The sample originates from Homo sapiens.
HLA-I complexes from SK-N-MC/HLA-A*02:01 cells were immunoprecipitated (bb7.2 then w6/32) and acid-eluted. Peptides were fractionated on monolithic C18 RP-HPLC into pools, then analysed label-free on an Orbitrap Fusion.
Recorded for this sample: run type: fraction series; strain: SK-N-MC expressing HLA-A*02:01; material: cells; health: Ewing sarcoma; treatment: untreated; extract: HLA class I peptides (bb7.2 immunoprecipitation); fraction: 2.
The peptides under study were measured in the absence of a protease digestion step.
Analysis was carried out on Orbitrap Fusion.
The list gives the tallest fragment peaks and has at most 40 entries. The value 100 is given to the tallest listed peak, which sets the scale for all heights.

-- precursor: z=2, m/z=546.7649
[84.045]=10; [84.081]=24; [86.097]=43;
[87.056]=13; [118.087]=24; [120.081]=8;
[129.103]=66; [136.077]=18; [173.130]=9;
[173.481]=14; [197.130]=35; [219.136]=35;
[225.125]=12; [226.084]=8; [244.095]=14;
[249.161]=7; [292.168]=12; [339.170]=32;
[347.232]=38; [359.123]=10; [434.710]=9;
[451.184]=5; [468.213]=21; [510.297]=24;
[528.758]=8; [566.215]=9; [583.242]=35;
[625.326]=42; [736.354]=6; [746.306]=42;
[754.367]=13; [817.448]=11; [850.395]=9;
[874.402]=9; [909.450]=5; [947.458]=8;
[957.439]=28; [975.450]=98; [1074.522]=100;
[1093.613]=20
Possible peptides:
1. (-17.03)-QLNEDYKTV, very strong
Modified residues: cyclisation to pyroglutamate on the N-terminus
Formula: C48H73N11O18
Matched intensity: 73%
Protein match: Ubiquitin carboxyl-terminal hydrolase 48 (USP48, Q86UV5)
Residues: 570-578
Species: Homo sapiens
Neutral mass: 1091.515 Da
Order not fixed by the main ion series: Q1-L2
Fragment ions: 84.045 (a1); 84.081 (K-NH3 immonium); 86.097 (L/I immonium); 87.056 (N immonium); 118.087 (y1); 136.077 (Y immonium); 197.130 (a2); 219.136 (y2); 225.125 (b2); 226.084 (int(NE-H2O)); 244.095 (int(NE)); 292.168 (int(YK)); 339.170 (b3); 347.232 (y3); 359.123 (int(NED)); 434.710 (y7^2); 451.184 (b4-NH3); 468.213 (b4); 510.297 (y4); 566.215 (b5-NH3); 583.242 (b5); 625.326 (y5); 736.354 (y6-H2O); 746.306 (b6); 754.367 (y6); 850.395 (y7-H2O); 874.402 (b7); 947.458 (a8); 957.439 (b8-H2O); 975.450 (b8)